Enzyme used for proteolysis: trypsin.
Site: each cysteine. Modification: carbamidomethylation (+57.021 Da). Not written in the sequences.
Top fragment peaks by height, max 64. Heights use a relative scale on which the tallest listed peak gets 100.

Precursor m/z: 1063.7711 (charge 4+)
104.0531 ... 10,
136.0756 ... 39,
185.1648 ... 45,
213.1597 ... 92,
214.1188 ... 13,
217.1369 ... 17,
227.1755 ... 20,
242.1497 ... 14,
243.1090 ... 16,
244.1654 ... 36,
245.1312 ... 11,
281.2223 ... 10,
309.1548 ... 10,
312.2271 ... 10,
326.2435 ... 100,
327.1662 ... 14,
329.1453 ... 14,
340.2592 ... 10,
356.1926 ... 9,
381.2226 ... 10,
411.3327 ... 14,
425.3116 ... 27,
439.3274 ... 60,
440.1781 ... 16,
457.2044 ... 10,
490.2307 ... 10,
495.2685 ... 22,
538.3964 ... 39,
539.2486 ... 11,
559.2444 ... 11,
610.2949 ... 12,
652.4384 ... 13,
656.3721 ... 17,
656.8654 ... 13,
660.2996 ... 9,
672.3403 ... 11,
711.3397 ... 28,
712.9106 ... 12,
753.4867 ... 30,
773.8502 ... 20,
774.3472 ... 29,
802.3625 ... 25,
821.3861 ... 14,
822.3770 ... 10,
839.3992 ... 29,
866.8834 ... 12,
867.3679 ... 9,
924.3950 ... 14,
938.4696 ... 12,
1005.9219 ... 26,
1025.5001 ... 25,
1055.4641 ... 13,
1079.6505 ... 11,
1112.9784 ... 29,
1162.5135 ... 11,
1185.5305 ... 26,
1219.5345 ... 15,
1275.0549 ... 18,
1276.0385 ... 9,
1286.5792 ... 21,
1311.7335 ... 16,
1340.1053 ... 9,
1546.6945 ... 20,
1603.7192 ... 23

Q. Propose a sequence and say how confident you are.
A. VIILVNTPTQYSIMIQNVDVYDEGPYTCSVQTDNHPK
Reliability: 99%
Lower-ranked matches: none in contention

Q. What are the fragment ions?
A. 326.2435 is b3 | 213.1597 is b2 | 439.3274 is b4 | 185.1648 is a2 | 538.3964 is b5 | 136.0756 is imm. Y | 244.1654 is y2 | 753.4867 is b7 | 1112.9784 is y19^2+ | 839.3992 is y7 | 774.3472 is y13^2+ M+1 | 711.3397 is y6 | 1005.9219 is y17^2+ | 1185.5305 is y10 | 802.3625 is y14^2+ | 1025.5001 is y9 | 1603.7192 is y14 | 495.2685 is y4 | 1286.5792 is y11 | 773.8502 is y13^2+ | 1546.6945 is y13 | 227.1755 is int(II) | 1275.0549 is y22-17^2+ | 217.1369 is int(IM-28) | 1311.7335 is b12-18 | 243.1090 is int(QN) | 1219.5345 is y21^2+ | 327.1662 is int(PTQ) | 924.3950 is y16^2+ | 329.1453 is int(NVD) | 821.3861 is y7-18 | 411.3327 is a4 | 242.1497 is int(IQ) | 1055.4641 is y18^2+ | 652.4384 is b6 | 214.1188 is int(VN) | 938.4696 is y8 | 610.2949 is y5 | 866.8834 is y15^2+ | 245.1312 is int(IM) | 1079.6505 is b10 | 1162.5135 is y20^2+ | 490.2307 is int(PTQY) | 104.0531 is imm. M | 309.1548 is int(PTQ-18) | 822.3770 is y7-17 | 381.2226 is y3 | 340.2592 is int(IIL) | 457.2044 is int(QNVD) | 356.1926 is int(IQN) | 1340.1053 is y23^2+

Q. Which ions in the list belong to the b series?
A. b2, b3, b4, b5, b6, b7 and b10.

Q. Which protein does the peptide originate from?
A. Opioid binding protein/cell adhesion molecule-like (Opcml, G5E8G3), residues 88 to 124.

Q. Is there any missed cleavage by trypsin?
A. None.